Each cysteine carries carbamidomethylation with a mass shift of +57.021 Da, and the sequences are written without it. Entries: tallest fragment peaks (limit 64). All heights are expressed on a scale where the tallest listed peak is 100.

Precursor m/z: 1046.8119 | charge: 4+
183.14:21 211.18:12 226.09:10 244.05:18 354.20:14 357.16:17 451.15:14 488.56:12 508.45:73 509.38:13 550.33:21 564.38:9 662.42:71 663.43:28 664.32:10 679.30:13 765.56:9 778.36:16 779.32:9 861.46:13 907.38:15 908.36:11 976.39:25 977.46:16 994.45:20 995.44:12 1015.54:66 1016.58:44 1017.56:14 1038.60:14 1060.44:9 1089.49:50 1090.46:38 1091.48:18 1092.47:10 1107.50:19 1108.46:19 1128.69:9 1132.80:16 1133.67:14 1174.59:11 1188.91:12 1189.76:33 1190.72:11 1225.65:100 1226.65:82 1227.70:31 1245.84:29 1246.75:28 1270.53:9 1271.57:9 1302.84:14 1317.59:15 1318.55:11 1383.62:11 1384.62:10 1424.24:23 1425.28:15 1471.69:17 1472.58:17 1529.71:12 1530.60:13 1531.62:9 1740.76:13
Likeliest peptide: unknown
Precursor neutral mass: 4183.218 Da

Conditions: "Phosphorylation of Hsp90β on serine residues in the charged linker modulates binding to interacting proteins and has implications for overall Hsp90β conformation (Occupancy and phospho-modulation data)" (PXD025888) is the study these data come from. Organism(s): Homo sapiens. Acquisition was done on Orbitrap Fusion. Low-resolution MS/MS; allow 0.5 m/z on fragment masses.